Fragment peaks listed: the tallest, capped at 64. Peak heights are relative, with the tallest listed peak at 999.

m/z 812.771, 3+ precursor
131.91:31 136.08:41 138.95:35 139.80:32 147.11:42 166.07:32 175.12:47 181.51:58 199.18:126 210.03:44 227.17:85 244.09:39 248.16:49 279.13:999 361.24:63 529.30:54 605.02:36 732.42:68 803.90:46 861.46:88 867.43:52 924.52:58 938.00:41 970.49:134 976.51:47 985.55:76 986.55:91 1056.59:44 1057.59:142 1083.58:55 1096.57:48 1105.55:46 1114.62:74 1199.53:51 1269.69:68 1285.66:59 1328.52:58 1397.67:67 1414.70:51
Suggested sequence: IITGGAPELAVEGNGPVESNAVLTK [90%]
Modifications: none; Molecular formula: C106H178N28O37; Theoretical neutral mass: 2435.2908 Da; Matched intensity: 32%; Cleavages seen: 10 of 24; Species: Homo sapiens
Fragment annotation:
ion	m/z
y1	147.11
a2	199.18
b2	227.17
y2	248.16
y3	361.24
y10++	529.30
y7	732.42
y8	861.46
y10	1057.59
y23-H2O++	1096.57
y23++	1105.55
y11	1114.62
y13	1285.66
y14-NH3	1397.67
y14	1414.70

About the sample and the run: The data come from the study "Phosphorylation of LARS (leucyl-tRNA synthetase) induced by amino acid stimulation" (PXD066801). The sample was prepared from Homo sapiens. Conditions of this sample: strain: HEK293T; material: cells; genotype: overexpression of FLAG-tagged LARS; extract: anti-FLAG affinity purification, in-gel digest of LARS band. The sample was digested using trypsin. Which instrument? Orbitrap Eclipse.